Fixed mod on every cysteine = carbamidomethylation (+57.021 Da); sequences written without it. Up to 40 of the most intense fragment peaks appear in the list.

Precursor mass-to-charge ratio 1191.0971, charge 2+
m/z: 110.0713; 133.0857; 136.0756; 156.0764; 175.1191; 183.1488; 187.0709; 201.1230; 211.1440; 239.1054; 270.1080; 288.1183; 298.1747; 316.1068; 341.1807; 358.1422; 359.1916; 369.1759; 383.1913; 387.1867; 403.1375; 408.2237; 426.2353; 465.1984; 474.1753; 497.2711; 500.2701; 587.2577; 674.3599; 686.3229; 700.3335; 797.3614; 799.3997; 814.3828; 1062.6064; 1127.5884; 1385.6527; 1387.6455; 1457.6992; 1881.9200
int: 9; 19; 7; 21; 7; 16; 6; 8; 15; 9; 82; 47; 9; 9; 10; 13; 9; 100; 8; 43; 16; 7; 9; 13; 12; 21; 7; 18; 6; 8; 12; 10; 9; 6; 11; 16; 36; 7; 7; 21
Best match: DATVIPLSQAPMETIQVLASCH [99%]
Chemical formula: C102H169N27O34S2; Precursor mass error: +1.3 ppm; Peptide ends: one end was not made by the enzyme; Residues the ladder does not order: D1-A2, P6-A10, P11-I15
Annotation: 369.1759 is b4-H2O, 270.1080 is b3-H2O, 288.1183 is b3, 387.1867 is b4, 1385.6527 is y12, 497.2711 is internal-PLSQA, 1881.9200 is y17, 156.0764 is y1, 587.2577 is y5, 183.1488 is internal-IP-CO, 403.1375 is y3, 211.1440 is internal-IP, 358.1422 is internal-PME, 700.3335 is internal-PMETIQ, 474.1753 is y4, 797.3614 is y7-NH3, 316.1068 is y2, 110.0713 is immonium H, 298.1747 is internal-PLS, 359.1916 is a4, 426.2353 is internal-PLSQ, 201.1230 is internal-TV, 686.3229 is y6, 500.2701 is b5, 814.3828 is y7, 187.0709 is b2

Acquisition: Organisms in this study: Spodoptera frugiperda and Trichoplusia ni. Conditions of this sample: strain: Sf21; material: cells; extract: tryptic peptides, high pH reversed-phase prefractionated; method: MaxQuant Andromeda peak list, HCD FTMS. Protein digestion was performed with trypsin. Where isotope peaks gave a fragment's charge, it was converted to its singly charged m/z.